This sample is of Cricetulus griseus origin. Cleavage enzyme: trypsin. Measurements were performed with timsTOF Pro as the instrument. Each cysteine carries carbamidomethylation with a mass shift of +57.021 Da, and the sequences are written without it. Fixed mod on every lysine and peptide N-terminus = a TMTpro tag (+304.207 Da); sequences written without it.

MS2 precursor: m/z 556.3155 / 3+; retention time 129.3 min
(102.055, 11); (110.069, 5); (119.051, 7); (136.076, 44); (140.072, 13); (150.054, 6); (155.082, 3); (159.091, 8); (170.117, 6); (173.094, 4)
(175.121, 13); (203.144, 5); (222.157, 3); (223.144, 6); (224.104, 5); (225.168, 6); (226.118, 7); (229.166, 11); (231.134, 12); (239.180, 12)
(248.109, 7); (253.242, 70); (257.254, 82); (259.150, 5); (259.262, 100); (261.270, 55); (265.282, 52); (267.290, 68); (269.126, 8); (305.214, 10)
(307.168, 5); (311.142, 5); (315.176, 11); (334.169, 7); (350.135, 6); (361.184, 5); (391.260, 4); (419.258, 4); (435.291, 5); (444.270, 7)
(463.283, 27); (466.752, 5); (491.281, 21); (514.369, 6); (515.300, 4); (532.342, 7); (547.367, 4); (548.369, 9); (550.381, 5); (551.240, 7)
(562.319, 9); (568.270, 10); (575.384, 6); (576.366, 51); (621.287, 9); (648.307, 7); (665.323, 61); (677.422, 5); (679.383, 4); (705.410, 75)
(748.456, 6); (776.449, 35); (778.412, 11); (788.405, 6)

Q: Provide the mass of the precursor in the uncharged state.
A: Computed: 1665.925 Da. Method: (m/z − 1.00728) × 3.

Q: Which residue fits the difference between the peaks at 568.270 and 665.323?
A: The distance between the peaks is 97.053, which fits the residue mass of proline (P), 97.053.

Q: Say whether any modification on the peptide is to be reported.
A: No reportable modification.

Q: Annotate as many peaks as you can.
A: 175.121 y1 +R; 568.270 y4 +YTE; 665.323 y5 +P; 778.412 y6 +L; 463.283 b2 +GT; 576.366 b3 +L; 705.410 b4 +E; 776.449 b5 +A; 551.240 y4-NH3; 648.307 y5-NH3; 435.291 a2; 548.369 a3; 748.456 a5; 102.055 imm. E; 136.076 imm. Y; 305.214 whole tag

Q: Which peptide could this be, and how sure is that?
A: GTLEALLPYTER, confident, 99%

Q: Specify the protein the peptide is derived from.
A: Transducin beta-like protein 3 (Tbl3, A0A8C2MXF5), residues 755 to 766.

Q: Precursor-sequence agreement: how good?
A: Theoretical m/z = 556.3160, thus error = -0.9 ppm.